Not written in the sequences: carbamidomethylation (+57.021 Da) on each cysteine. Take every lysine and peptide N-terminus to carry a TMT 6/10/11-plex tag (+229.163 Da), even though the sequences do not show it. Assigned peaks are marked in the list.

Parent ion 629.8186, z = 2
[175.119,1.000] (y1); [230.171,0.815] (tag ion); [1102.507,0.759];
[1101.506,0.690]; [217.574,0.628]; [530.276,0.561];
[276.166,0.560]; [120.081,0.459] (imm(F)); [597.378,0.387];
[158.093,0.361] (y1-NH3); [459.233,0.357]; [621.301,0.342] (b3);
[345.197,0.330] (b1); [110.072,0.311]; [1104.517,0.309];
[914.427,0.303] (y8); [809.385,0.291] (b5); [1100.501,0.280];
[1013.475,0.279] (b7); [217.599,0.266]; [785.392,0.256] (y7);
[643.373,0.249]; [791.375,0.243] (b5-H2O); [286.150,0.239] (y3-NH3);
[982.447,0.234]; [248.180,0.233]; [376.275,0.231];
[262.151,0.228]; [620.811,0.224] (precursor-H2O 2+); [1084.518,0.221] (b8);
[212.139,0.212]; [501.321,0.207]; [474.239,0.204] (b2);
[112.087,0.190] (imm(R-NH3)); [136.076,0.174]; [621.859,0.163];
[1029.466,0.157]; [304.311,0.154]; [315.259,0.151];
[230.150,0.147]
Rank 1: DEFSTFGAR
How sure: secure
PTMs: only the fixed ones
Elemental formula: C53[13C]4H84N13[15N]O18
Intensity explained: 43%
Backbone bonds with an ion: 6 of 8
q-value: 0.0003

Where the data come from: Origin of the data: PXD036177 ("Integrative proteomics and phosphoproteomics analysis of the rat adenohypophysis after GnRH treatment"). The biological source of the sample is Rattus norvegicus. Sample details: material: adenohypophysis; multiplexed conditions: negative control and GnRH (gonadorelin) treated. The proteins underwent trypsin digestion. The measurements used Q Exactive HF as the mass spectrometer and HCD for fragmentation.